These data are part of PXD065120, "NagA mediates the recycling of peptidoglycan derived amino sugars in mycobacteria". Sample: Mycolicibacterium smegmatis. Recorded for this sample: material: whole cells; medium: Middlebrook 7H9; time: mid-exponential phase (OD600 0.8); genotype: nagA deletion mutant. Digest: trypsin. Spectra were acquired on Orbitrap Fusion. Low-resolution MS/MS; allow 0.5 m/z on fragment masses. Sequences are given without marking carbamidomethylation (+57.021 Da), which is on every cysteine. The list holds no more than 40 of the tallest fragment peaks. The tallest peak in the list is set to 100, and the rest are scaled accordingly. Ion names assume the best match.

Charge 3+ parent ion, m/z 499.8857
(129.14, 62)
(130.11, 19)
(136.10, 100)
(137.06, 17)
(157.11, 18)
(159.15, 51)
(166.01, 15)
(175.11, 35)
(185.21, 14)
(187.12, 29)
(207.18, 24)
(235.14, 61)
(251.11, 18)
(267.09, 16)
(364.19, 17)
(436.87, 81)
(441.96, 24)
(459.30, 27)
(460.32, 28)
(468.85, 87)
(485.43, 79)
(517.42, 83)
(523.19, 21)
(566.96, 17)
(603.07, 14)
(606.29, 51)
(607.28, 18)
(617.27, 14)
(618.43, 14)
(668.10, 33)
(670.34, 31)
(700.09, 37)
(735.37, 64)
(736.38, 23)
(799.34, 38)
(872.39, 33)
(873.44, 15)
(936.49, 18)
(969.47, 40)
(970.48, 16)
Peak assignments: 175.11 y1 +R; 523.19 y5; 670.34 y6 +F; 799.34 y7 +E; 936.49 y8 +H; 468.85 y8 2+; 517.42 y9 2+ +P; 700.09 y12 2+ +SDY; 187.12 b2 +VS; 157.11 y1-H2O; 159.15 a2; 136.10 Y immonium
Proposed sequence: VSDYPHEFSGGM[+15.9949]R - very strong
Molecular formula: C64H92N18O22S
Calculated monoisotopic mass: 1496.6354 Da
Precursor error: -0.1 ppm
Matched intensity: 39%
Cleavages seen: 8 of 12
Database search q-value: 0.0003